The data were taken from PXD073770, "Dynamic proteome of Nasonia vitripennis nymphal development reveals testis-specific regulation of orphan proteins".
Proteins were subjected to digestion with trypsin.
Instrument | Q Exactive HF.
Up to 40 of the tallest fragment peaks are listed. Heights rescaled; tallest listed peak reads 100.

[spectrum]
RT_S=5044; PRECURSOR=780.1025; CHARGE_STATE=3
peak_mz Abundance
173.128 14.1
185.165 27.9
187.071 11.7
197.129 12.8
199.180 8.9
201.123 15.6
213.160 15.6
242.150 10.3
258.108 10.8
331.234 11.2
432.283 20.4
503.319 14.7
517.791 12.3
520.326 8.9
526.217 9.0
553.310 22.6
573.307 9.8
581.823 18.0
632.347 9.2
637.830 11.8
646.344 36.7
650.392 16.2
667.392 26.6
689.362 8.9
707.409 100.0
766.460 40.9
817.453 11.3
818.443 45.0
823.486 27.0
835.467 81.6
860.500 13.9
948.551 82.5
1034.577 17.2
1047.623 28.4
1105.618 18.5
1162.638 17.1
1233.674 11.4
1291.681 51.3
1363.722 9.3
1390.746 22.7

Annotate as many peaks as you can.
y3 +AIK (331.234); y4 +T (432.283); y5 +A (503.319); y6 +F (650.392); y7 +G (707.409); y8 +Q (835.467); y9 +I (948.551); y10 +V (1047.623); y12 +GE (1233.674); b2 +VL (213.160); b5 +GLH (520.326); b6 +F (667.392); b7 +V (766.460); b8 +G (823.486); b10 +PN (1034.577); b10^2 (517.791); b11 +A (1105.618); b11^2 (553.310); b12 +G (1162.638); b12^2 (581.823); b13 +E (1291.681); b13^2 (646.344); b14 +V (1390.746); y8-18 (817.453); y8-17 (818.443); b12-17^2 (573.307); b13-17^2 (637.830); a2 (185.165); int. GE (187.071); int. IQ (242.150); int. AGE (258.108)

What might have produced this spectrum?
VLGLHFVGPNAGEVIQGFATAIK
How sure: 0.99

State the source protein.
thioredoxin-disulfide reductase (NADPH) (A0A7M7J5Q8), residues 526 to 548 (shared; other genes: 9).